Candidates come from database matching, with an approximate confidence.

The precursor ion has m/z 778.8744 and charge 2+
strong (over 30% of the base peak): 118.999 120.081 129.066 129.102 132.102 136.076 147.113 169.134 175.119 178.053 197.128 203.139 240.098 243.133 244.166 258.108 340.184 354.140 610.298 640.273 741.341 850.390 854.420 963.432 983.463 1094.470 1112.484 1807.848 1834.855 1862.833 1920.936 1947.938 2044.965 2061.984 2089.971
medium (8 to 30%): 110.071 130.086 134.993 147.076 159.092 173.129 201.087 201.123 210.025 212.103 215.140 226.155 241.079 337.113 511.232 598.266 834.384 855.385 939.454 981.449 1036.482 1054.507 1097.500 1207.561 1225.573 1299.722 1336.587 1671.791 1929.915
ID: EQNPFVHEMLEAL
Chance of being right: 99%
Modifications: none | Precursor mass error: +0.1 ppm | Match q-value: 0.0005 | Measured neutral mass: 1555.734 Da | Specificity: one end was not made by the enzyme | Residues whose order the peaks leave open: E1-Q2, N3-E8
Marked peaks: immonium H 110.071, immonium F 120.081, y1 132.102, y2 203.139, b2-H2O 240.098, b2-NH3 241.079, b2 258.108, b3-H2O 354.140, int(HEML) 511.232, b5-H2O 598.266, int(PFVHE) 610.298, int(PFVHEM) 741.341, b7-H2O 834.384, b8-H2O 963.432, b8 981.449, b9-H2O 1094.470, b9 1112.484, b10-H2O 1207.561, b10 1225.573, b11-H2O 1336.587

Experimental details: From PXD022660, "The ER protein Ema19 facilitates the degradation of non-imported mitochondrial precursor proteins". The study's record names Chlamydomonas reinhardtii and Saccharomyces cerevisiae. Yeast grown in full glucose medium, glass-bead lysis, GFP-Trap pull-down, on-bead trypsin digest, C18 stage tips; 30 cm C18 column, 90 min gradient, Q Exactive HF, data-dependent top15 HCD. The sample was digested using trypsin. Which instrument? Q Exactive HF. Note that fragments of known charge are reported as if singly charged.